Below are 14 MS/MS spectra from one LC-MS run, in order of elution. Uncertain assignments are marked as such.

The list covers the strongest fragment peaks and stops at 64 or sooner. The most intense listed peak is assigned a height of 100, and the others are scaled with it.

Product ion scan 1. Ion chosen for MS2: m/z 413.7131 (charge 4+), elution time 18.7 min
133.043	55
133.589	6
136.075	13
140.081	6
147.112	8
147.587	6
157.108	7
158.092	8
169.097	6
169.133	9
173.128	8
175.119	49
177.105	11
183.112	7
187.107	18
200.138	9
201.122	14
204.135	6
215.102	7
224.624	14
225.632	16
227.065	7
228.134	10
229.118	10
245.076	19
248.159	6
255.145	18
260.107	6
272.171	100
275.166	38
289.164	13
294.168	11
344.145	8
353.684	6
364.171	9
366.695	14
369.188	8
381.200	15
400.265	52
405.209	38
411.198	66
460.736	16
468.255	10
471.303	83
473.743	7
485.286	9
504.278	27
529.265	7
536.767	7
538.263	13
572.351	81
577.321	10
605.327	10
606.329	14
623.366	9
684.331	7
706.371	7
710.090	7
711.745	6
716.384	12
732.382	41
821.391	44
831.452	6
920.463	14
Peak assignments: no ion series assigned
Peptide call: no confident match

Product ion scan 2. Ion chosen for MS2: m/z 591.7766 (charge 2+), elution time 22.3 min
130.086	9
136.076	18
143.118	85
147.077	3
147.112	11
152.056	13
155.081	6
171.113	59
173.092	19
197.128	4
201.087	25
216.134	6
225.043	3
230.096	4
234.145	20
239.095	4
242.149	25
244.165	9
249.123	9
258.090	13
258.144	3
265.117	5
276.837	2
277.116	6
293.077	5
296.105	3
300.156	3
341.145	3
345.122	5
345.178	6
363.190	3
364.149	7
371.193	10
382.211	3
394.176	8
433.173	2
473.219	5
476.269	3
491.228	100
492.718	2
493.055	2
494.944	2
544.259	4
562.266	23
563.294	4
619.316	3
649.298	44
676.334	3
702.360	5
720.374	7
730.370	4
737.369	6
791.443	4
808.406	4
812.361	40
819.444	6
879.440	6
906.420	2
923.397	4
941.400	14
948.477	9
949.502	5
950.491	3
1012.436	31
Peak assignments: no ion series assigned
Peptide call: unknown

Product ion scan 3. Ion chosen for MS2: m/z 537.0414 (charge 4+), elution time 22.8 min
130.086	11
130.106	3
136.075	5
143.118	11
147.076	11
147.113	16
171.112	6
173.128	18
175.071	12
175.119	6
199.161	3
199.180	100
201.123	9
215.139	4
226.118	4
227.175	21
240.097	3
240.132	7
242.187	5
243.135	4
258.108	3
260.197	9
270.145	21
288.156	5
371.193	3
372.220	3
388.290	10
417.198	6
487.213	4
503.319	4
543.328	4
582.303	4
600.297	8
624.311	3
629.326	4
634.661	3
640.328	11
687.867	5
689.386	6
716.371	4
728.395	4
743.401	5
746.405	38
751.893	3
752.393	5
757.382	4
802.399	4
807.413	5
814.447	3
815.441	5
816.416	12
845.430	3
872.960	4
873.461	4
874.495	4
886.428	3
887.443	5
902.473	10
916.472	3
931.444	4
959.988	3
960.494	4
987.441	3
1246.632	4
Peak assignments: no ion series assigned
Peptide call: unknown

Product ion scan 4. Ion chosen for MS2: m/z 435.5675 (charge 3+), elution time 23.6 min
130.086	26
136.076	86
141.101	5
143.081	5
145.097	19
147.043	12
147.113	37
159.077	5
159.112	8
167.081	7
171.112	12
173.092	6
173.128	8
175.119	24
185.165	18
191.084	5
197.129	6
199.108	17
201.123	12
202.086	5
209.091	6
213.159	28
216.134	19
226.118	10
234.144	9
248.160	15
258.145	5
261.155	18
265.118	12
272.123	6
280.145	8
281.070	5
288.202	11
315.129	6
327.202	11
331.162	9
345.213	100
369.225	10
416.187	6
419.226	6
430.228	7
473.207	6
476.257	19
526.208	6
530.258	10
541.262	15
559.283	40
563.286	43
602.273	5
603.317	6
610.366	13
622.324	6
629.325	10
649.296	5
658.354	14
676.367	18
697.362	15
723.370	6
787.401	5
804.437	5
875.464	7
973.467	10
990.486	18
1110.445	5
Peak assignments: 130.09 (y1-NH3), 147.11 (y1), 159.11 (a2), 248.16 (y2), 315.13 (int. DAQ), 327.20 (y3-H2O), 331.16 (int. SKD), 345.21 (y3), 430.23 (b4), 476.26 (y4), 563.29 (y5), 603.32 (y11^2), 629.33 (b6), 658.35 (y6-H2O), 676.37 (y6), 787.40 (y7-NH3), 804.44 (y7), 875.46 (y8), 973.47 (y9-NH3), 990.49 (y9)
Peptide call: VSKDAQLSMPTK (firm)

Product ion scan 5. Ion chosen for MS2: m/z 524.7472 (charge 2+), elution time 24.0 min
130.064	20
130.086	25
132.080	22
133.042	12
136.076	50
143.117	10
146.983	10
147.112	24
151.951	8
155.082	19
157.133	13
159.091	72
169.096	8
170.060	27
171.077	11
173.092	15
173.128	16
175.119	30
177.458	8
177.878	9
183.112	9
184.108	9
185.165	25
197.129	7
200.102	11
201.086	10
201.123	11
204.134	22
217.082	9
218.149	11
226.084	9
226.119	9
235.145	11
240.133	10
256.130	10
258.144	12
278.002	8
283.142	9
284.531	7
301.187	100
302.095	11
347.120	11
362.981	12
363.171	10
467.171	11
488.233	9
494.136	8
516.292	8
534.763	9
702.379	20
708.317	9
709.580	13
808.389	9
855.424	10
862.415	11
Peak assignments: 130.09 (y1-NH3), 133.04 (imm. C(cam)), 147.11 (y1), 159.09 (imm. W), 204.13 (y2), 240.13 (int. GTV-H2O), 258.14 (int. GTV), 301.19 (y3), 347.12 (b2), 702.38 (y8), 862.42 (y9)
Peptide call: WC(+57.02)GSGTVPGK (firm)

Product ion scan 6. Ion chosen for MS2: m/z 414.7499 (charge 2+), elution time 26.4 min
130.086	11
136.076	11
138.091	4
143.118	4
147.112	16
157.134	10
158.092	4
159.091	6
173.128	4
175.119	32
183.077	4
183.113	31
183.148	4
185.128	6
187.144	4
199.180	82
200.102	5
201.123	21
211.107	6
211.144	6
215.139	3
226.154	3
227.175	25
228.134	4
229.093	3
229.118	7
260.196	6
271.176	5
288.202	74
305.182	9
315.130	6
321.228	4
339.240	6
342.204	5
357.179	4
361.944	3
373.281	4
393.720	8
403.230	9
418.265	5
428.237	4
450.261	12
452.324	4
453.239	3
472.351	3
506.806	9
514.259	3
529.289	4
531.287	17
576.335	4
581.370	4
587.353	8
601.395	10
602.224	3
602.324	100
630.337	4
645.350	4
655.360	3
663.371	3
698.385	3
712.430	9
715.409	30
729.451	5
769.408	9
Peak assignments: 157.13 (int. LA-CO), 158.09 (y1-NH3), 175.12 (y1), 185.13 (int. LA), 199.18 (a2), 200.10 (int. AQ), 201.12 (int. DI-CO), 227.18 (b2), 229.12 (int. DI), 271.18 (y2-NH3), 288.20 (y2), 315.13 (int. AQD), 357.18 (int. QDI), 403.23 (y3), 514.26 (y4-NH3), 531.29 (y4), 602.32 (y5), 698.39 (y6-NH3), 715.41 (y6)
Peptide call: LLAQDIR (firm)

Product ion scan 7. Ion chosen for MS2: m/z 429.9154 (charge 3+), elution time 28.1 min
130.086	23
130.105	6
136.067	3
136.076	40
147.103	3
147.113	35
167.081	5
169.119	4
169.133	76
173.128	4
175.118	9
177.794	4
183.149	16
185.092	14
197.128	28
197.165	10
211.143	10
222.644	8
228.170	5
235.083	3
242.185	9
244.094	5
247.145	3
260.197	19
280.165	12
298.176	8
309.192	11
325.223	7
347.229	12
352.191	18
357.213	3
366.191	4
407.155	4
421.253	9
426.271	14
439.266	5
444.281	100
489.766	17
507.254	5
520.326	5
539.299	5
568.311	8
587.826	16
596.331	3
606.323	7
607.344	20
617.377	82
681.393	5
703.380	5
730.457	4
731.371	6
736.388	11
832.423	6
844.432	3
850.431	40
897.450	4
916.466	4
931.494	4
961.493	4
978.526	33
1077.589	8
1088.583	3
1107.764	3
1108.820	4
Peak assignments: 130.09 (y1-NH3), 136.08 (imm. Y), 147.11 (y1), 167.08 (int. PS-H2O), 169.13 (int. PV-CO), 183.15 (a2), 185.09 (int. PS), 197.13 (int. PV), 211.14 (b2), 222.64 (y4^2), 228.17 (int. VK), 244.09 (int. NE), 260.20 (y2), 280.17 (int. PSI-H2O), 298.18 (int. PSI), 325.22 (int. PVK), 347.23 (y3), 407.16 (int. NEY), 426.27 (y4-H2O), 439.27 (int. PVKN), 444.28 (y4), 489.77 (y8^2), 539.30 (y9^2), 568.31 (int. PVKNE), 587.83 (y10^2), 607.34 (y5), 681.39 (b6), 731.37 (int. PVKNEY), 736.39 (y6), 832.42 (y7-H2O), 850.43 (y7), 961.49 (y8-NH3), 978.53 (y8), 1077.59 (y9)
Peptide call: LPVKNEYPSIK (firm)
Probably mixed in: KIPVVFR/2 at m/z 429.78, with 175.12 (y1), 242.19 (b2), 421.25 (y3), 520.33 (y4), 617.38 (y5), 730.46 (y6)

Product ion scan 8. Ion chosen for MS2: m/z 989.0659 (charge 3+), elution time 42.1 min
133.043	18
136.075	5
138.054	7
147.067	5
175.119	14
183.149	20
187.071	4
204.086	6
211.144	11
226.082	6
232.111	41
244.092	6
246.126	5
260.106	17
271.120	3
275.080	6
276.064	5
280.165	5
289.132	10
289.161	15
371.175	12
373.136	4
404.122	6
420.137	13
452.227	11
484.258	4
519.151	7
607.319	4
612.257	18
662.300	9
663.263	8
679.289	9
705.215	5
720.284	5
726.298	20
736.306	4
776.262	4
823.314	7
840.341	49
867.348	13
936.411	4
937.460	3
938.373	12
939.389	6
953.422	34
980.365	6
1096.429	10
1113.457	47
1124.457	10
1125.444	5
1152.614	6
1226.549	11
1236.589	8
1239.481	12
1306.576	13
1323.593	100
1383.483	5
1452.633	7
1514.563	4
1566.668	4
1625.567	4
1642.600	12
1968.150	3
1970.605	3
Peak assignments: 133.04 (a1), 136.08 (imm. Y), 175.12 (y1), 183.15 (int. PL-CO), 187.07 (int. GE), 211.14 (int. PL), 226.08 (int. NE-H2O), 232.11 (a2), 244.09 (int. NE), 260.11 (b2), 275.08 (int. C(+57.02)N), 276.06 (int. DC(+57.02)), 289.13 (int. C(+57.02)K), 289.16 (y2), 371.18 (int. PLC(+57.02)), 373.14 (int. AGED), 404.12 (int. C(+57.02)NE), 420.14 (b3), 452.23 (y3), 484.26 (int. PLC(+57.02)L), 519.15 (int. EDC(+57.02)N), 612.26 (y4), 662.30 (y10^2), 663.26 (b5), 720.28 (b6), 726.30 (y5), 823.31 (y6-NH3), 840.34 (y6), 867.35 (b7), 936.41 (y7-NH3), 938.37 (b8), 953.42 (y7), 1096.43 (y8-NH3), 1113.46 (y8), 1124.46 (b10), 1226.55 (y9), 1239.48 (b11), 1306.58 (y10-NH3), 1323.59 (y10), 1452.63 (y11), 1566.67 (y12), 1625.57 (b14-NH3), 1642.60 (b14)
Peptide call: C(+57.02)VC(+57.02)KDGFAGEDC(+57.02)NEPLC(+57.02)LNNC(+57.02)YNR (firm)

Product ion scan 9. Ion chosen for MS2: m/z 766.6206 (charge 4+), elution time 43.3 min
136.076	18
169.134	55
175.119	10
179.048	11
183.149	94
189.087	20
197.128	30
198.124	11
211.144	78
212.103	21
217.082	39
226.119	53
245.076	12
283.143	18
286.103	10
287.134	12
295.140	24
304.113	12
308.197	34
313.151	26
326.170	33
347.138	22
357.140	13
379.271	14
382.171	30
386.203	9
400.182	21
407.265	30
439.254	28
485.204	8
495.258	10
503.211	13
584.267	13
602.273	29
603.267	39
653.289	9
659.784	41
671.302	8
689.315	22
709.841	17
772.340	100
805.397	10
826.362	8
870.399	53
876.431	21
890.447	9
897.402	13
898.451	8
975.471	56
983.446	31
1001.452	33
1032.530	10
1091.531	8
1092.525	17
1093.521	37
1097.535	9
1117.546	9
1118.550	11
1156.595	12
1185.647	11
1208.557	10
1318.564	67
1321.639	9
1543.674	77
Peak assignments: 169.13 (int. PV-CO), 175.12 (y1), 183.15 (int. IP-CO), 189.09 (a2), 197.13 (int. PV), 198.12 (int. PQ-CO), 211.14 (int. IP), 212.10 (int. PN), 217.08 (b2), 226.12 (int. PQ), 286.10 (b3-H2O), 287.13 (int. SAQ), 295.14 (int. PNT-H2O), 304.11 (b3), 308.20 (int. PLP), 313.15 (int. PNT), 357.14 (b4-H2O), 386.20 (int. SAQV), 400.18 (int. SPNT), 407.27 (int. PLPV), 485.20 (b5-H2O), 503.21 (b5), 584.27 (b6-H2O), 602.27 (b6), 603.27 (y5), 659.78 (y11^2), 671.30 (b7-H2O), 689.32 (b7), 772.34 (y13^2), 870.40 (y15^2), 975.47 (y17^2), 983.45 (b10-H2O), 1001.45 (b10), 1318.56 (y11), 1543.67 (y13)
Peptide call: SESAQVSPNTIPLPVPQPNTC(+57.02)KDNGPC(+57.02)R (good)

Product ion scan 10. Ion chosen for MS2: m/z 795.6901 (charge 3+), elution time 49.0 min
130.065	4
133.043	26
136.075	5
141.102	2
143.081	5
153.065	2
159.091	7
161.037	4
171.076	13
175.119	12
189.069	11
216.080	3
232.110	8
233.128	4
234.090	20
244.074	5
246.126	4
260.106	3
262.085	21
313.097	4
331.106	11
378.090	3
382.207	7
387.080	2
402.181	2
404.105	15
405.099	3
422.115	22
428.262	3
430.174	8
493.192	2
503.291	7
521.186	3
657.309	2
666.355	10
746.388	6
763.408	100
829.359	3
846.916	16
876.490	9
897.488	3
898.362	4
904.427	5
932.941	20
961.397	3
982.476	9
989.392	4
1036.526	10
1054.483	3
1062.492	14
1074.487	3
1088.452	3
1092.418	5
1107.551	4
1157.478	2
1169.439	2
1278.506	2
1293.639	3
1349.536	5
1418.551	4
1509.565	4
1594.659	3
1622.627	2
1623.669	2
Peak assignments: no ion series assigned
Peptide call: unknown

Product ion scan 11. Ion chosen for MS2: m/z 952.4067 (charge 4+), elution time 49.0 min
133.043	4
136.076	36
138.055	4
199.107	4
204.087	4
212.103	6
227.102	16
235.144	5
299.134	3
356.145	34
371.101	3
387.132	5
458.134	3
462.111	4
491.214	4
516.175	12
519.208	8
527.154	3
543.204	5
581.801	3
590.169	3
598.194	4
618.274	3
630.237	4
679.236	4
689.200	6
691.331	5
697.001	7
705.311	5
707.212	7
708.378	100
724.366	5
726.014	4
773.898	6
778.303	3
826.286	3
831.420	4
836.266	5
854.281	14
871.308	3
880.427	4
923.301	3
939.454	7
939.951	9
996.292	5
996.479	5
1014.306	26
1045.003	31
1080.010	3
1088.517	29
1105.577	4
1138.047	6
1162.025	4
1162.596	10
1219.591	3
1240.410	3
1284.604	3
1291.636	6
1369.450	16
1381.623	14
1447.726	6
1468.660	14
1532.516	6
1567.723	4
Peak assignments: 133.04 (imm. C(cam)), 136.08 (imm. Y), 199.11 (int. PE-CO), 212.10 (int. PN), 227.10 (int. PE), 299.13 (int. SPN), 356.15 (int. PEE), 387.13 (int. C(+57.02)PE), 458.13 (b4-H2O), 516.18 (int. C(+57.02)PEE), 519.21 (int. PEEY), 543.20 (int. PNSED), 581.80 (y12^2), 618.27 (int. PEEYV), 689.20 (b6-H2O), 697.00 (y21^3), 705.31 (int. PEEYVS), 707.21 (b6), 708.38 (y7), 724.37 (y15^2), 726.01 (y22^3), 773.90 (y16^2), 826.29 (a7), 831.42 (y17^2), 836.27 (b7-H2O), 854.28 (b7), 880.43 (y9), 939.45 (y19^2), 939.95 (y19^2 iso1), 996.29 (b8-H2O), 996.48 (y20^2), 1014.31 (b8), 1045.00 (y21^2), 1080.01 (y22-NH3^2), 1088.52 (y22^2), 1105.58 (y11), 1138.05 (y23^2), 1162.60 (y12), 1219.59 (y24^2), 1240.41 (b10), 1291.64 (y13), 1369.45 (b11), 1447.73 (y15), 1468.66 (y28-NH3^2), 1532.52 (b12)
Peptide call: EGEC(+57.02)C(+57.02)AFC(+57.02)PEEYVSPNSEDVGVEGPKGDPGPQGPR (firm)

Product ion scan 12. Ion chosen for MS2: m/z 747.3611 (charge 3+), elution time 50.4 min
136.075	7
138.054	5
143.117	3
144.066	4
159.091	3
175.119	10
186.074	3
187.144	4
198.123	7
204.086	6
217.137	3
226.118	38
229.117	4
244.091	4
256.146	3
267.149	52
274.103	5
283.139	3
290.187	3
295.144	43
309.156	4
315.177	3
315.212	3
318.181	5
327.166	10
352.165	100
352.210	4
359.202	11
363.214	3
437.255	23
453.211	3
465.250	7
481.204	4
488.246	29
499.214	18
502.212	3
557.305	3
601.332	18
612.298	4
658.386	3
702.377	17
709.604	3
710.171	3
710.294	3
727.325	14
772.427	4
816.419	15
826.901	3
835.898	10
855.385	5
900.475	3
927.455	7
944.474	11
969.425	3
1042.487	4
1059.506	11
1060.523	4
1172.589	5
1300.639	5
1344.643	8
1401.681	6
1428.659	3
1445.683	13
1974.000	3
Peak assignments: no ion series assigned
Peptide call: unidentified

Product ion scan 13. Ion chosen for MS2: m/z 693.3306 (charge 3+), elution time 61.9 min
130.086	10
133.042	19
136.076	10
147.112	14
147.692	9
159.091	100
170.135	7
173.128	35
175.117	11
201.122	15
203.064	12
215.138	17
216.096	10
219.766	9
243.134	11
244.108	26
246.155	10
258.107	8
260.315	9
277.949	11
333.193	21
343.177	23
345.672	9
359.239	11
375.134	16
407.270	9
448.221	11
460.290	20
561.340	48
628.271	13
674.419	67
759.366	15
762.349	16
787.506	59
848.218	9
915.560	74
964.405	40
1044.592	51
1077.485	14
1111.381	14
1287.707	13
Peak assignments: 130.09 (y1-NH3), 133.04 (imm. C(cam)), 147.11 (y1), 159.09 (imm. W), 173.13 (a2), 201.12 (b2), 216.10 (y3-NH3^2), 333.19 (y2), 375.13 (int. C(+57.02)VD), 448.22 (y3), 628.27 (b6-H2O), 759.37 (b7), 762.35 (y6), 964.41 (y8), 1077.49 (y9)
Peptide call: SLC(+57.02)VDALIELSDENADWK (good)

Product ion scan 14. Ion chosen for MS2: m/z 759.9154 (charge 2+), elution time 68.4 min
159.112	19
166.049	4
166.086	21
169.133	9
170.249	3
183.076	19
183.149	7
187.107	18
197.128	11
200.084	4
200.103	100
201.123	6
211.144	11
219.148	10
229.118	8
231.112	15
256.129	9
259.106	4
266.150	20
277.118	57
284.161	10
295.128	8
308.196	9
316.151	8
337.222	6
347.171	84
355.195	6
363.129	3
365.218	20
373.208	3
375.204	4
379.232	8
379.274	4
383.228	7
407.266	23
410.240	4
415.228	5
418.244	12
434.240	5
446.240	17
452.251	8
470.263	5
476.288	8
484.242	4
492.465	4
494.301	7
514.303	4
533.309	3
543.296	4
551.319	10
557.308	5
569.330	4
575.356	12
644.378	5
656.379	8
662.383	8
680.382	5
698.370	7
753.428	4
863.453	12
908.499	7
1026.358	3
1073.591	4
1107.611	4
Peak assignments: no ion series assigned
Peptide call: no confident match

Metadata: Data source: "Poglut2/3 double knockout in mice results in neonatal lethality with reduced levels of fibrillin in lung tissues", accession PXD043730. The sample comes from Mus musculus. Digestion was done with trypsin. How were the spectra acquired? On Q Exactive, using HCD.